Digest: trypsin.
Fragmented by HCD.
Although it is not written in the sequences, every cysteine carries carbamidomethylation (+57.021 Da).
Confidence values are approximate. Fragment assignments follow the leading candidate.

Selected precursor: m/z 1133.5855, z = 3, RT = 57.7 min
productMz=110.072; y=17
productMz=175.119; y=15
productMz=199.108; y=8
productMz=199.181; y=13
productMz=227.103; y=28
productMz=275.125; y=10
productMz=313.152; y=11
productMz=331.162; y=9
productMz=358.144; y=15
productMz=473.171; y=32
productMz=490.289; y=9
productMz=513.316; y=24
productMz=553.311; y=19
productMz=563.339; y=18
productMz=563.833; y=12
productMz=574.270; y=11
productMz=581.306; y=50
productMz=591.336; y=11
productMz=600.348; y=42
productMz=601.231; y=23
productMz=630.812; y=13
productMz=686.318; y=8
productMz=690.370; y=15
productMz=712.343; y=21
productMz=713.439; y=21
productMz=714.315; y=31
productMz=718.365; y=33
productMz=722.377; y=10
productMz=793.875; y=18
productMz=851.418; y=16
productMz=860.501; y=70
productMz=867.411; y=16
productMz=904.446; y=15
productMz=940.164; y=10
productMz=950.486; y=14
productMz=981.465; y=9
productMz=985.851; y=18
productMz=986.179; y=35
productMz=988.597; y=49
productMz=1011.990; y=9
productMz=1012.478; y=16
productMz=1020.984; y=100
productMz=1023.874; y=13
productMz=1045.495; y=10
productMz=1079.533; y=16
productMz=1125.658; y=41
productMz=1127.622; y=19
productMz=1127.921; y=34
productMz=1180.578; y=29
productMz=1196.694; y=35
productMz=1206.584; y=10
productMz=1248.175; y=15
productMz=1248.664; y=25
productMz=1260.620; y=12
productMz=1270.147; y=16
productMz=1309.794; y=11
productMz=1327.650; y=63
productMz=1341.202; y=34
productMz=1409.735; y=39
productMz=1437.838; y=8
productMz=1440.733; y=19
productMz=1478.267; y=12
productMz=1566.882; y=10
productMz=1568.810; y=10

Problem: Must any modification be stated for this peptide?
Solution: No, nothing to report.

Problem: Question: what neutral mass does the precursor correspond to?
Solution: A neutral mass of 3397.735 Da follows from (m/z − 1.00728) × 3.

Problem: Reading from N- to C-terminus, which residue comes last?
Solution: Arginine (R)

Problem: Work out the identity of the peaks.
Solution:
| m/z | ion |
|---|---|
| 110.072 | imm H |
| 175.119 | y1 |
| 275.125 | internal HH |
| 313.152 | b4-H2O |
| 331.162 | b4 |
| 513.316 | y4 |
| 553.311 | a6 |
| 574.270 | b10++ |
| 581.306 | b6 |
| 600.348 | y5 |
| 630.812 | b11++ |
| 690.370 | a7 |
| 712.343 | b12++ |
| 713.439 | y6 |
| 718.365 | b7 |
| 793.875 | b13++ |
| 860.501 | y7 |
| 867.411 | b14++ |
| 904.446 | b8 |
| 981.465 | b16++ |
| 988.597 | y8 |
| 1045.495 | b17++ |
| 1125.658 | y9 |
| 1127.921 | precursor-NH3+++ |
| 1196.694 | y10 |
| 1260.620 | b11 |
| 1341.202 | y21++ |
| 1409.735 | y22++ |
| 1437.838 | y12 |
| 1478.267 | y23++ |
| 1566.882 | y13 |

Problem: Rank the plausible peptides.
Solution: SGSVLHHWNEIYYFVEQLAHKFISPQLR
How sure: 99%
Could also be: n/a

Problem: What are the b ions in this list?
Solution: b4, b6, b7, b8, b10, b11, b12, b13, b14, b16 and b17.

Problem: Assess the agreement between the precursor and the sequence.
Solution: Error -0.4 ppm vs. calculated m/z 1133.5859.

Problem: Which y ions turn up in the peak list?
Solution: y1, y4, y5, y6, y7, y8, y9, y10, y12, y13, y21, y22 and y23.

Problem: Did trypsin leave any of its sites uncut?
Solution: Number missed: 1, directly after K21.